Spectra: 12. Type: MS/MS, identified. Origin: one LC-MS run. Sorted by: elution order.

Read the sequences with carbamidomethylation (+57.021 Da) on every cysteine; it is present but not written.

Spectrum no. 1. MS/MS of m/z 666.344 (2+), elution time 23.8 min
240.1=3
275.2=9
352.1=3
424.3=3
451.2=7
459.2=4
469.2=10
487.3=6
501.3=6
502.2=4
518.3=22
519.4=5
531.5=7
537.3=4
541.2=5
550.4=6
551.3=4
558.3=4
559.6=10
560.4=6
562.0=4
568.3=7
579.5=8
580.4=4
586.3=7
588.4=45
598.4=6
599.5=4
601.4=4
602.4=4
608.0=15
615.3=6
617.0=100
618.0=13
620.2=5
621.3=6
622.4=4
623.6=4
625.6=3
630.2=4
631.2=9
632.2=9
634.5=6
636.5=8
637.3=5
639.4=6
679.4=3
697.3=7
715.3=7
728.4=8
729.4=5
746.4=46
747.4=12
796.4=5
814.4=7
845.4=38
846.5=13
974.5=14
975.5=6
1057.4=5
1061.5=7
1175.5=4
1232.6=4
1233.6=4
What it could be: {"VGGGSEVEVNEKK": "99%"}
Backbone bonds with an ion: 10 of 12
Labelled peaks: 275.2 y2, 518.3 y4, 746.4 y6, 845.4 y7, 974.5 y8, 1061.5 y9, 559.6 y10 2+, 1175.5 y11, 588.4 y11 2+, 1232.6 y12, 617.0 y12 2+, 487.3 b6, 586.3 b7, 715.3 b8, 814.4 b9, 1057.4 b11, 501.3 y4-NH3, 728.4 y6-H2O, 608.0 y12-H2O 2+, 469.2 b6-H2O, 568.3 b7-H2O, 697.3 b8-H2O, 796.4 b9-H2O, 519.4 y4 iso1, 747.4 y6 iso1, 846.5 y7 iso1, 975.5 y8 iso1

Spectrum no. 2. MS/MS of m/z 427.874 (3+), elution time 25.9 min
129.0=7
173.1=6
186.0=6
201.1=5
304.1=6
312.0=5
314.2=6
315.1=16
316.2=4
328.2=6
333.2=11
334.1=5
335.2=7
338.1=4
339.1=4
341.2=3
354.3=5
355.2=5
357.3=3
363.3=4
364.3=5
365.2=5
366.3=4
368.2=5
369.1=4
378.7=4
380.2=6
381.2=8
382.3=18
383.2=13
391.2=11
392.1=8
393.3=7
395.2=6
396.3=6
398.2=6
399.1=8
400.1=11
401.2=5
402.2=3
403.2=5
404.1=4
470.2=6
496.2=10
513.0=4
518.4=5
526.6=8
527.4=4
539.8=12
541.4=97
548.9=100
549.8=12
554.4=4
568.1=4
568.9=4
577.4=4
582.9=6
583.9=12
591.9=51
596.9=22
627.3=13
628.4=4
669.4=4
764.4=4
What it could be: {"GKGGSMHMYSVK": "99%"}
Backbone bonds with an ion: 5 of 11
Protein match: Pyruvate dehydrogenase E1 component subunit alpha (TCDM_05264, V5AZ52)
Labelled peaks: 333.2 y3, 496.2 y4, 627.3 y5, 764.4 y6, 548.9 y10 2+, 186.0 b2, 315.1 y3-H2O, 539.8 y10-H2O 2+, 628.4 y5 iso1

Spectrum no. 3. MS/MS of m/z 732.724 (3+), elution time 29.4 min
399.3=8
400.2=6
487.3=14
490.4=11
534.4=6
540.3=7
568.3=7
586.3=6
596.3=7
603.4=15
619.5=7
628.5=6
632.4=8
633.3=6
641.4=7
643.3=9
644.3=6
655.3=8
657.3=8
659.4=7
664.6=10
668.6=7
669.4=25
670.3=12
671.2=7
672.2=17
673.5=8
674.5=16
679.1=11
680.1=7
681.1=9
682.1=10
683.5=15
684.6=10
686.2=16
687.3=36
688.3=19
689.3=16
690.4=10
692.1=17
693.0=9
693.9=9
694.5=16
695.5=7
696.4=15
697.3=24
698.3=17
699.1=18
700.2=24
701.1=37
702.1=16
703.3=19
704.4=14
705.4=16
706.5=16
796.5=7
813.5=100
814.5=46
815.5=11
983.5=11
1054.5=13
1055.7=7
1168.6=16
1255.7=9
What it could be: {"RLAAQGGGSGGAANSKPLLSGGNR": "90%"}
Backbone bonds with an ion: 9 of 23
Protein match: Putative ras-related protein RAB1A (C4B63_45g134, A0A2V2V7W0)
Labelled peaks: 490.4 y5, 603.4 y6, 813.5 y8, 700.2 y15 2+, 540.3 b5, 983.5 b12, 1054.5 b13, 1168.6 b14, 1255.7 b15, 628.5 b15 2+, 586.3 y6-NH3, 796.5 y8-NH3, 643.3 y13 2+ or y22 3+, 683.5 b16-H2O 2+ or a8, 814.5 y8 iso1, 1055.7 b13 iso1

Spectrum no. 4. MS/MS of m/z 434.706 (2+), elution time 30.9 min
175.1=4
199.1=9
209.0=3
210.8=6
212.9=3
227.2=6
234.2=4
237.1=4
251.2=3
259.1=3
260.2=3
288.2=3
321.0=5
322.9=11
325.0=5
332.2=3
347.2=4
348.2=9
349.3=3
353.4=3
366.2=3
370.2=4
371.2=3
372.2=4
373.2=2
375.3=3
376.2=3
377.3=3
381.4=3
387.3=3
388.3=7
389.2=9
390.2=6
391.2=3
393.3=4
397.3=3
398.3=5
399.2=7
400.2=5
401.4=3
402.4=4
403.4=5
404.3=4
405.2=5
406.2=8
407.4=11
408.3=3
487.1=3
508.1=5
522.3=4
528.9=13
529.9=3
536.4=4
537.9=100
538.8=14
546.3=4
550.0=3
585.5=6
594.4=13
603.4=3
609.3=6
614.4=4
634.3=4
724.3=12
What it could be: {"GSDSVFEK": "90%"}
Backbone bonds with an ion: 3 of 7
Protein match: Eukaryotic translation initiation factor 3 subunit a (TCDM_08229, V5D8P7)
Labelled peaks: 522.3 y4, 609.3 y5, 724.3 y6, 347.2 b4

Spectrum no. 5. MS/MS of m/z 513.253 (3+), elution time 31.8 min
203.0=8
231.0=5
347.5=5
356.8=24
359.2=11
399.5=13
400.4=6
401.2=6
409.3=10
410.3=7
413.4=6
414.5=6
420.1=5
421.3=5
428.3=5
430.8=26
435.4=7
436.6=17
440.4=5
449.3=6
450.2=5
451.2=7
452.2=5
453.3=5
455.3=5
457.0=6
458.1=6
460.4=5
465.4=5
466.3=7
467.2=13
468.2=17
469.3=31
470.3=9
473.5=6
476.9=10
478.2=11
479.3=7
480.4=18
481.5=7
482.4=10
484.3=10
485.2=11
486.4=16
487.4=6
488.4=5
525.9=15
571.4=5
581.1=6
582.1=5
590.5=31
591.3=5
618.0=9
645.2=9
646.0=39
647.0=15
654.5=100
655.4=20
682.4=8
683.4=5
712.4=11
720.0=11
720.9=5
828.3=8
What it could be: {"VMQEITQHPDPSR": "99%"}
Backbone bonds with an ion: 6 of 12
Protein match: Eukaryotic translation initiation factor 3 subunit a (TCDM_08229, V5D8P7)
Labelled peaks: 571.4 y5, 469.3 y8 2+, 525.9 y9 2+, 654.5 y11 2+, 436.6 y11 3+, 720.0 y12 2+, 480.4 y12 3+, 231.0 b2, 484.3 b8 2+, 682.4 b12 2+, 203.0 a2, 359.2 y3 or b3, 590.5 y10 2+ or b10 2+

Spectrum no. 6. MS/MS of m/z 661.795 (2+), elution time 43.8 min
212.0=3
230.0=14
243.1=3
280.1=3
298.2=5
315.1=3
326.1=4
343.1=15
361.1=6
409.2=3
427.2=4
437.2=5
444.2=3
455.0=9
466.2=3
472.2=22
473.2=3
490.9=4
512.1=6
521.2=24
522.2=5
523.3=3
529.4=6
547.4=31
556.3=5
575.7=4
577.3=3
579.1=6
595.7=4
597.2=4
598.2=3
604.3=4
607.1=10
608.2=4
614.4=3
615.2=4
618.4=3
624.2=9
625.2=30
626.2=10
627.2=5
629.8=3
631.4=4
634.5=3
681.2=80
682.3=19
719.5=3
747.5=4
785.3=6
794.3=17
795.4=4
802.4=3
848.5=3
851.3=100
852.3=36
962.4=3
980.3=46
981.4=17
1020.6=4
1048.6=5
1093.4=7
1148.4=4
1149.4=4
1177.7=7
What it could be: {"DNLEGLCCSVR": "99%"}
Backbone bonds with an ion: 9 of 10
Protein match: Flagellum targeting protein kharon1 (TCDM_03483, V5B3K7)
Labelled peaks: 361.1 y3, 521.2 y4, 681.2 y5, 794.3 y6, 851.3 y7, 980.3 y8, 1093.4 y9, 547.4 y9 2+, 604.3 y10 2+, 230.0 b2, 343.1 b3, 472.2 b4, 802.4 b7, 1148.4 b10, 212.0 b2-H2O, 326.1 b3-NH3, 455.0 b4-NH3, 512.1 b5-NH3, 624.2 b6-H2O, 625.2 b6-NH3, 785.3 b7-NH3, 315.1 a3, 444.2 a4, 473.2 b4 iso1, 522.2 y4 iso1, 626.2 b6-NH3 iso1, 682.3 y5 iso1, 795.4 y6 iso1, 852.3 y7 iso1, 981.4 y8 iso1, 1149.4 b10 iso1

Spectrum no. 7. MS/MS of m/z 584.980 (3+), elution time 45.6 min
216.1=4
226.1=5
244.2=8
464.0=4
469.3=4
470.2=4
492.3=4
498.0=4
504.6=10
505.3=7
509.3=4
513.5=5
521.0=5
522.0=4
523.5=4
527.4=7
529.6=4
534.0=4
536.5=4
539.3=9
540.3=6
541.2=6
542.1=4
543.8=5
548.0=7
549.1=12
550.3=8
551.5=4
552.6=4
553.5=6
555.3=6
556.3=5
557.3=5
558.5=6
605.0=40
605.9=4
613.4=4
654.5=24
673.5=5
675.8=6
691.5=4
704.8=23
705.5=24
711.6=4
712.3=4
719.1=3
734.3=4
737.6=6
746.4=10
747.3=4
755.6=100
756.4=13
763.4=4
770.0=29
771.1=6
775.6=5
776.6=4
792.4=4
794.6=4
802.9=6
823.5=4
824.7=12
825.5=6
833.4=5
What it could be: {"NETTVSIANPLHSTLR": "99%"}
Backbone bonds with an ion: 6 of 15
Protein match: C2 domain-containing protein (TCDM_02908, V5BQ87)
Labelled peaks: 613.4 y5, 823.5 y7, 605.0 y11 2+, 654.5 y12 2+, 704.8 y13 2+, 755.6 y14 2+, 244.2 b2, 746.4 y14-H2O 2+, 216.1 a2

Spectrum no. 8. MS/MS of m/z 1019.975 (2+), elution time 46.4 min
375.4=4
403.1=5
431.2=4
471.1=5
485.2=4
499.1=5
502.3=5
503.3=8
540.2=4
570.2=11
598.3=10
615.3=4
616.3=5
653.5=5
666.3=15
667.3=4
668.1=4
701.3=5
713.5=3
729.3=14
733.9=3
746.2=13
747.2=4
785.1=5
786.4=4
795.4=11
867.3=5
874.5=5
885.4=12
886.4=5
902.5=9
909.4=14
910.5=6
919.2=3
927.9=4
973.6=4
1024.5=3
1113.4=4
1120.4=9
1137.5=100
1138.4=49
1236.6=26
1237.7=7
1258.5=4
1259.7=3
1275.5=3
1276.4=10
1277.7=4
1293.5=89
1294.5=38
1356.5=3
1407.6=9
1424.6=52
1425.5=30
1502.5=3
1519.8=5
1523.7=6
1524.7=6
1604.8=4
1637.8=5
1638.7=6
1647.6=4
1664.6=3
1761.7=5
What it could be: {"LAGCNVMGVNNNEYQISR": "99%"}
Backbone bonds with an ion: 12 of 17
Labelled peaks: 503.3 y4, 666.3 y5, 795.4 y6, 909.4 y7, 1137.5 y9, 1236.6 y10, 1293.5 y11, 1424.6 y12, 1523.7 y13, 1637.8 y14, 927.9 y16 2+, 615.3 b6, 746.2 b7, 902.5 b9, 1664.6 b15, 485.2 y4-H2O, 1120.4 y9-NH3, 1275.5 y11-H2O, 1407.6 y12-NH3, 499.1 b5-NH3, 598.3 b6-NH3, 729.3 b7-NH3, 786.4 b8-NH3, 885.4 b9-NH3, 1113.4 b11-NH3, 1356.5 b13-NH3, 1647.6 b15-NH3, 874.5 a9, 667.3 y5 iso1, 747.2 b7 iso1, 886.4 b9-NH3 iso1, 910.5 y7 iso1, 1138.4 y9 iso1, 1237.7 y10 iso1, 1294.5 y11 iso1, 1425.5 y12 iso1, 1524.7 y13 iso1, 1638.7 y14 iso1

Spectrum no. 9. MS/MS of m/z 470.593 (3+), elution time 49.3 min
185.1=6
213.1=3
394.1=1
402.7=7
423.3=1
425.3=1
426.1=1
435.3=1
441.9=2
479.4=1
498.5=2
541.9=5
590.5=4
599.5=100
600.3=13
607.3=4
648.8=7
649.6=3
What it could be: {"LVDSLTSYLKDR": "90%"}
Backbone bonds with an ion: 5 of 11
Labelled peaks: 441.9 y7 2+, 498.5 y8 2+, 541.9 y9 2+, 599.5 y10 2+, 648.8 y11 2+, 213.1 b2, 590.5 y10-H2O 2+, 185.1 a2

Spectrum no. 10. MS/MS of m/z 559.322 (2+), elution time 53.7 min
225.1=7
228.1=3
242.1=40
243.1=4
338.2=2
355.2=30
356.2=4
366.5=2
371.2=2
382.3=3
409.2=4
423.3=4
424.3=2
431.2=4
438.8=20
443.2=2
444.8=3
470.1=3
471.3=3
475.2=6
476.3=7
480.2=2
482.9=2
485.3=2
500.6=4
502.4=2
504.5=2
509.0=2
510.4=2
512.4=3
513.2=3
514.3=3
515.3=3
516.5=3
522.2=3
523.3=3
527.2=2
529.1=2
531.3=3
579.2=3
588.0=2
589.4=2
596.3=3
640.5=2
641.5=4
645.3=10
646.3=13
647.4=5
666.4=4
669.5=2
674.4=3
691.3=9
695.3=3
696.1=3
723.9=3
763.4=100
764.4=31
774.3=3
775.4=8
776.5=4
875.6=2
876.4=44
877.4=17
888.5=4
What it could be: {"LQLPSGVFTR": "99%"}
Backbone bonds with an ion: 5 of 9
Protein match: DUF4139 domain-containing protein (TCDM_01508, V5DQS5)
Labelled peaks: 423.3 y3, 666.4 y6, 763.4 y7, 876.4 y8, 438.8 y8 2+, 242.1 b2, 355.2 b3, 596.3 b6, 225.1 b2-NH3, 338.2 b3-NH3, 356.2 b3 iso1, 764.4 y7 iso1, 877.4 y8 iso1

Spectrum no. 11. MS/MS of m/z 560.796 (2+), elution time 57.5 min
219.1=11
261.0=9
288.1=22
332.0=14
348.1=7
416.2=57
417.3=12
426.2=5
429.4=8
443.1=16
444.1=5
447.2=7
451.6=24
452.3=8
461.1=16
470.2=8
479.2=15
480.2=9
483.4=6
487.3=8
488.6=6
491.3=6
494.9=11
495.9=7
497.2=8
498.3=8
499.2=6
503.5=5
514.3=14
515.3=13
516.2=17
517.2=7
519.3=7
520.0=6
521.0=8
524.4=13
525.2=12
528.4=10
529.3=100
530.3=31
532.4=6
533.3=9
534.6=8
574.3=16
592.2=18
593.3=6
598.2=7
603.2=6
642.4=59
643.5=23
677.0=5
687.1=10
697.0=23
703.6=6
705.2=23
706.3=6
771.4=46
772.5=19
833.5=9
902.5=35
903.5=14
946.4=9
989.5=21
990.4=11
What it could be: {"MSMELLQLR": "99%"}
Backbone bonds with an ion: 8 of 8
Protein match: NIPSNAP domain-containing protein (C4B63_40g19, A0A2V2V8R1)
Labelled peaks: 288.1 y2, 416.2 y3, 529.3 y4, 642.4 y5, 771.4 y6, 902.5 y7, 451.6 y7 2+, 989.5 y8, 219.1 b2, 479.2 b4, 592.2 b5, 705.2 b6, 833.5 b7, 946.4 b8, 332.0 b3-H2O, 461.1 b4-H2O, 417.3 y3 iso1, 530.3 y4 iso1, 593.3 b5 iso1, 643.5 y5 iso1, 706.3 b6 iso1, 772.5 y6 iso1, 903.5 y7 iso1, 990.4 y8 iso1

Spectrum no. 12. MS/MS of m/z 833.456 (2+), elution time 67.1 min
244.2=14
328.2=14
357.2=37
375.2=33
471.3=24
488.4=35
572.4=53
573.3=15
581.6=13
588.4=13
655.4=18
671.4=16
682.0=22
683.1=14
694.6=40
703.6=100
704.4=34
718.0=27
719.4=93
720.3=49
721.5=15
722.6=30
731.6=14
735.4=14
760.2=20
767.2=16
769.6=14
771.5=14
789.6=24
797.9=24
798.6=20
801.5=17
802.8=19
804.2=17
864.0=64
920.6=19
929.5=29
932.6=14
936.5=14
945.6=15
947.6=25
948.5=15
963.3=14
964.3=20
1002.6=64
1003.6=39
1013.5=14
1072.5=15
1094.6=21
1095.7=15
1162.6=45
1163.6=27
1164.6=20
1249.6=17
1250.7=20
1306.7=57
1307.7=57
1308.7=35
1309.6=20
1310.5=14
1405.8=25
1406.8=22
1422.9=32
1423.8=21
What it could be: {"FLVGSCGLLFTNLPK": "99%"}
Backbone bonds with an ion: 12 of 14
Labelled peaks: 244.2 y2, 357.2 y3, 471.3 y4, 572.4 y5, 719.4 y6, 945.6 y8, 1002.6 y9, 1162.6 y10, 1249.6 y11, 1306.7 y12, 1405.8 y13, 703.6 y13 2+, 760.2 y14 2+, 947.6 b9, 1094.6 b10, 929.5 b9-H2O, 573.3 y5 iso1, 720.3 y6 iso1, 948.5 b9 iso1, 1003.6 y9 iso1, 1095.7 b10 iso1, 1163.6 y10 iso1, 1307.7 y12 iso1, 1406.8 y13 iso1

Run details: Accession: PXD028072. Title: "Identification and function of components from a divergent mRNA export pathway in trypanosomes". The sample was prepared from Trypanosoma cruzi Dm28c. Recorded for this sample: strain: Dm28c; genotype: wild type. Cleaved with trypsin. Source instrument: LTQ Orbitrap XL ETD. The fragment scans are low resolution (about ±0.5 m/z).